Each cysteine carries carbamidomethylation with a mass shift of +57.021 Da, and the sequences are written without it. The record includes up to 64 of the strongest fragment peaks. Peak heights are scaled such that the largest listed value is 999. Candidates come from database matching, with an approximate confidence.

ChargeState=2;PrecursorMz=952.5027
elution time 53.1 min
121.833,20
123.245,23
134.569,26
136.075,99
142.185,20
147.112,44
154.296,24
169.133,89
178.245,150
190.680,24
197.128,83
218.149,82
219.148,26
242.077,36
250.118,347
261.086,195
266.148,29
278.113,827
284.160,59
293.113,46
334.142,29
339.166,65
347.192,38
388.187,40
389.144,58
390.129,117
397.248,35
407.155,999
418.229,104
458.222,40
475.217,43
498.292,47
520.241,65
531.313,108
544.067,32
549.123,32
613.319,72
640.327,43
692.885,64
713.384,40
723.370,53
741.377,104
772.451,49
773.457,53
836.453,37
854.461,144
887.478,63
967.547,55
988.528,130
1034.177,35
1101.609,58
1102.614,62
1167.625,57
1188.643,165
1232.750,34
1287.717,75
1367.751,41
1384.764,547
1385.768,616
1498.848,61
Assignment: NYELPVSLTDQIIAEAK (near certain, 99%)
Mods: none
Chemical formula: C85H138N20O29
Calculated monoisotopic mass: 1902.9939 Da
Precursor error: -1.6 ppm
Backbone bonds with an ion: 14 of 16
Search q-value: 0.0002
Neutral mass: 1902.991 Da
Residues the ladder does not order: N1-Y2, Q11-I12
Fragment ions: 147.112: y1, 218.149: y2, 347.192: y3, 418.229: y4, 531.313: y5, 772.451: y7, 887.478: y8, 988.528: y9, 1101.609: y10, 1188.643: y11, 1287.717: y12, 1384.764: y13, 692.885: y13^2, 278.113: b2, 407.155: b3, 520.241: b4, 261.086: b2-NH3, 389.144: b3-H2O, 390.129: b3-NH3, 250.118: a2, 169.133: int(PV-CO), 197.128: int(PV), 266.148: int(PVS-H2O), 284.160: int(PVS), 293.113: int(YE), 458.222: int(LTDQ), 498.292: int(PVSLT), 613.319: int(PVSLTD), 136.075: Imm-Y, 1102.614: y10 isotope, 1385.768: y13 isotope

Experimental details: The sample material stems from Prevotella intermedia ATCC 25611 = DSM 20706. Recorded for this sample: strain: ATCC 25611; medium: brain-heart infusion and tryptic soy broth with hemin, vitamin K and cysteine; time: 24 h growth. The sample was digested using trypsin. Instrument = Orbitrap Fusion Lumos; fragmentation = HCD.